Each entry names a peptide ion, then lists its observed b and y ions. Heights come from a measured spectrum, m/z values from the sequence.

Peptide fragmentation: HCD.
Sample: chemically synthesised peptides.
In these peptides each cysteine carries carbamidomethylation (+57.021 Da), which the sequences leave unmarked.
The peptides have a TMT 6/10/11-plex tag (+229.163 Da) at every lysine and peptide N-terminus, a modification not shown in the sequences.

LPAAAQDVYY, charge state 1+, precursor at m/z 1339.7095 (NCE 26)
343.2543 37 b1
440.3070 3 b2
511.3441 15 b3
582.3813 27 b4
653.4184 27 b5
687.2985 2 y5
781.4769 28 b6
896.5039 100 b7
995.5723 98 b8
997.4625 71 y9
1158.6356 77 b9

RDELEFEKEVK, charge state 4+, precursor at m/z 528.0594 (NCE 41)
193.6393 16 b1^2
251.1528 84 b2^2
315.6741 85 b3^2
321.2197 3 y4^3
372.2161 16 b4^2
376.2757 100 y1
386.2713 11 b1
436.7374 68 b5^2
475.3441 78 y2
481.3260 54 y4^2
501.2982 17 b2
502.6170 11 b8^3
510.2716 20 b6^2
545.6312 38 b9^3
545.8472 45 y5^2
574.7929 34 b7^2
578.6540 10 b10^3
604.3867 73 y3
619.3815 82 y6^2
630.3409 15 b3
683.9028 42 y7^2
740.4448 15 y8^2
743.4249 11 b4
753.4219 12 b8^2
804.9661 12 y9^2
817.9431 24 b9^2
862.4796 13 y10^2
867.4774 7 b10^2
872.4675 34 b5
1019.5359 9 b6
1148.5785 19 b7

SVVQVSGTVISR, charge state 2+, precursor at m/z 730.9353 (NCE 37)
175.1190 100 y1
262.1510 11 y2
317.2022 79 b1
375.2350 14 y3
416.2707 66 b2
515.3391 64 b3
632.3726 14 y6
643.3976 88 b4
719.4046 40 y7
742.4661 42 b5
818.4730 39 y8
829.4981 15 b6
886.5195 19 b7
946.5316 66 y9
987.5672 54 b8
1045.6000 64 y10
1086.6356 18 b9
1144.6685 38 y11
1199.7197 8 b10
1286.7517 31 b11

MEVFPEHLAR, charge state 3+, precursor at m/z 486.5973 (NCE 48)
175.1190 21 y1
246.1561 9 y2
248.6532 4 y4^2
359.2401 13 y3
361.2107 35 b1
490.2533 100 b2
496.2990 14 y4
589.3217 19 b3
625.3416 5 y5
722.3944 6 y6
736.3901 3 b4

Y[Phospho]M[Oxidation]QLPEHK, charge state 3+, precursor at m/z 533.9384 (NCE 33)
257.1710 48 y2^2
321.6923 5 y3^2
370.2186 100 y4^2
376.2757 33 y1
426.7607 8 y5^2
473.1999 3 b1
513.3347 33 y2
612.7697 3 b7^2
620.2353 9 b2
642.3773 15 y3
739.4300 64 y4
748.2938 46 b3
852.5141 1 y5
861.3779 30 b4
1087.4733 4 b6

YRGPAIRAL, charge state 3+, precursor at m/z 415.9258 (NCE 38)
132.1019 38 y1
203.1390 17 y2
275.1710 79 b2^2
303.6817 21 b3^2
320.7107 21 y6^2
349.2214 8 y7^2
352.2081 12 b4^2
359.2401 50 y3
387.7266 100 b5^2
393.2336 54 b1
427.2720 8 y8^2
444.2687 50 b6^2
472.3242 58 y4
543.3613 96 y5
549.3347 12 b2
640.4141 38 y6
697.4355 42 y7
774.4460 4 b5

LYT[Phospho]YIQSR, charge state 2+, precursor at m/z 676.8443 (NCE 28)
175.1190 25 y1
262.1510 19 y2
343.2543 39 b1
390.2096 38 y3
503.2936 15 y4
506.3176 21 b2
666.3569 100 y5
687.3316 3 b3
850.3950 3 b4
963.4790 14 b5
1010.4343 3 y7
1091.5376 5 b6
1178.5696 2 b7

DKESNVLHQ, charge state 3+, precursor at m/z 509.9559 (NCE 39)
147.0764 12 y1
284.1353 13 y2
345.1971 4 b1
351.7312 2 b2^2
416.2525 5 b3^2
459.7685 8 b4^2
516.7899 100 b5^2
566.3242 52 b6^2
622.8661 19 b7^2
1032.5726 3 b5
1131.6410 2 b6